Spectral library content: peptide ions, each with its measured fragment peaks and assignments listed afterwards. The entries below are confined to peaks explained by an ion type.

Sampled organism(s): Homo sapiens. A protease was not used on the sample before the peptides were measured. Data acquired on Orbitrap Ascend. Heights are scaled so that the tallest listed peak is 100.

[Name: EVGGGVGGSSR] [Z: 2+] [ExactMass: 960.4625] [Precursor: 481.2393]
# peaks
733.359: 100 [y(9)]
463.226: 87 [y(5)]
201.124: 37 [a(2)]
382.172: 24 [b(5)-H2O]
619.317: 14 [y(7)]
676.338: 13 [y(8)]
562.296: 12 [y(6)]
211.108: 11 [b(2)-H2O]
406.205: 11 [y(4)]
325.151: 7 [b(4)-H2O]
175.119: 3 [y(1)]
229.119: 3 [b(2)]
268.129: 3 [b(3)-H2O]
349.183: 3 [y(3)]
400.183: 2 [b(5)]
271.140: 2 [int. VGGG]
446.199: 2 [y(5)-NH3]
262.151: 1 [y(2)]
715.346: 1 [y(9)-H2O]
358.178: 1 [y(9)-H2O 2+]
245.125: 1 [y(2)-NH3]
172.072: 1 [int. GGG]
716.336: 1 [y(9)-NH3]
281.650: 1 [y(6) 2+]
538.262: 1 [b(7)-H2O]
Confidence in the match: confident

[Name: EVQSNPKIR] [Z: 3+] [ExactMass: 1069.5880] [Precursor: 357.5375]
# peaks
513.351: 100 [y(4)]
714.425: 81 [y(6)]
825.460: 51 [y(7)-NH3]
175.119: 32 [y(1)]
288.203: 18 [y(2)]
416.298: 11 [y(3)]
627.393: 10 [y(5)]
412.740: 10 [y(7)-H2O 2+]
201.124: 10 [a(2)]
226.155: 8 [int. PK]
496.325: 7 [y(4)-NH3]
610.365: 4 [y(5)-NH3]
158.093: 4 [y(1)-NH3]
314.201: 3 [y(5) 2+]
202.082: 3 [int. SN]
211.108: 2 [b(2)-H2O]
305.688: 2 [y(5)-NH3 2+]
Confidence in the match: confident

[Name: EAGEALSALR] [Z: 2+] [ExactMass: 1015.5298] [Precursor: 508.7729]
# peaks
816.455: 100 [y(8)]
630.395: 71 [y(6)]
559.358: 47 [y(5)]
446.272: 46 [y(4)]
258.109: 21 [b(3)]
173.092: 16 [a(2)]
369.141: 14 [b(4)-H2O]
201.087: 12 [b(2)]
175.120: 11 [y(1)]
440.177: 9 [b(5)-H2O]
Confidence in the match: confident

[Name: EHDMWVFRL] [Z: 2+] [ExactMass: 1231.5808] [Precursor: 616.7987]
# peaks
966.489: 100 [y(7)]
851.461: 48 [y(6)]
720.421: 40 [y(5)]
364.126: 31 [b(3)-H2O]
1232.585: 29 [parent]
249.098: 28 [b(2)-H2O]
534.340: 27 [y(4)]
1103.546: 26 [y(8)]
267.109: 23 [b(2)]
120.081: 18 [imm(F)]
435.272: 13 [y(3)]
382.136: 13 [b(3)]
495.166: 12 [b(4)-H2O]
1101.495: 9 [b(8)]
288.204: 6 [y(2)]
253.094: 5 [int. HD]
681.245: 5 [b(5)-H2O]
110.072: 5 [imm(H)]
780.308: 4 [b(6)-H2O]
798.330: 3 [b(6)]
699.252: 3 [b(5)]
542.244: 3 [b(8)-H2O 2+]
Confidence in the match: confident

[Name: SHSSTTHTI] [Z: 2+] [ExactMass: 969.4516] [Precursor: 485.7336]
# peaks
225.098: 100 [b(2)]
746.367: 45 [y(7)]
839.367: 42 [b(8)]
110.071: 31 [imm(H)]
728.358: 27 [y(7)-H2O]
883.425: 18 [y(8)]
360.657: 13 [b(7)-H2O 2+]
369.664: 13 [b(7) 2+]
233.150: 13 [y(2)]
583.248: 10 [b(6)-H2O]
352.198: 10 [y(3)-H2O]
197.104: 9 [a(2)]
441.208: 9 [int. TTHT]
370.210: 8 [y(3)]
312.131: 8 [b(3)]
411.181: 7 [b(8)-H2O 2+]
659.337: 7 [y(6)]
433.213: 5 [y(8)-H2O 2+]
Confidence in the match: confident